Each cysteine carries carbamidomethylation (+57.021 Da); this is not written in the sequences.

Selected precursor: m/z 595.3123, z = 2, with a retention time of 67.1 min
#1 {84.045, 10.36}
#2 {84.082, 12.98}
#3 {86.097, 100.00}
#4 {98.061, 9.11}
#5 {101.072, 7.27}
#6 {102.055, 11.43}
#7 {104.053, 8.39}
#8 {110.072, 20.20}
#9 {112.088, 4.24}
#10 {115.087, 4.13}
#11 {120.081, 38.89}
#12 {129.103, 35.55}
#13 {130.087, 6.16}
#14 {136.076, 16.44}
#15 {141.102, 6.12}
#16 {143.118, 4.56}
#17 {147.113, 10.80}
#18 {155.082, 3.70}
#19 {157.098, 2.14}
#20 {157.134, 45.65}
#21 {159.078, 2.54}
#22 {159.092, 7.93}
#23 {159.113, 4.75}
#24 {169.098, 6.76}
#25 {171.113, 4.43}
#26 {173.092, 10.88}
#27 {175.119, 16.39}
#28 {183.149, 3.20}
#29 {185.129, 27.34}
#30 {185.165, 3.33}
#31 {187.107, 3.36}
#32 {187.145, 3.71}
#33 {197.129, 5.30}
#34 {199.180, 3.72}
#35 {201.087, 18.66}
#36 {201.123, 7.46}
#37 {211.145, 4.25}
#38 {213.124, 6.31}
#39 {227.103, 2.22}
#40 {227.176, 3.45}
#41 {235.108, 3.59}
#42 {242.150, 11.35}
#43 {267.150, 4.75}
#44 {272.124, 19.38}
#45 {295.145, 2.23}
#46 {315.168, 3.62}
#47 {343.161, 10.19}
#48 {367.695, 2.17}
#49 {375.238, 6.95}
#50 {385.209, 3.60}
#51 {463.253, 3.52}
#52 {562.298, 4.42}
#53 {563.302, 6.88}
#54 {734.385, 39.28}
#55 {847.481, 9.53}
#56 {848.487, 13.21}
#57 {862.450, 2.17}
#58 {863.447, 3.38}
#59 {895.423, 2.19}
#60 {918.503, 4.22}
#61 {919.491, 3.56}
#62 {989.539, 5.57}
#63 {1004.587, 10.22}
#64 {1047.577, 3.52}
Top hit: AEAALPFDLSR, probability 99%
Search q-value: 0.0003
Taxon: Myxococcus xanthus
Residues whose order the peaks leave open: A1-E2, P6-D8, L9-S10
Identified fragments: 84.045 [immonium E-H2O] | 86.097 [immonium L/I] | 102.055 [immonium E] | 112.088 [immonium R-NH3] | 120.081 [immonium F] | 157.134 [internal-AL-CO] | 173.092 [a2] | 175.119 [y1] | 183.149 [internal-LP-CO] | 185.129 [internal-AL] | 201.087 [b2] | 201.123 [internal-LS] | 211.145 [internal-LP] | 272.124 [b3] | 315.168 [a4] | 343.161 [b4] | 367.695 [y6 2+] | 375.238 [y3] | 385.209 [internal-EAAL] | 734.385 [y6] | 918.503 [y8] | 989.539 [y9]

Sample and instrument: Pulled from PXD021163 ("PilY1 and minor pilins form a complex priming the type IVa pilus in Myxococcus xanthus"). Sample source (organism): Myxococcus xanthus DK 1622. Recorded for this sample: strain: DK1622 derivative. The sample was digested using trypsin. Data acquired on Q Exactive.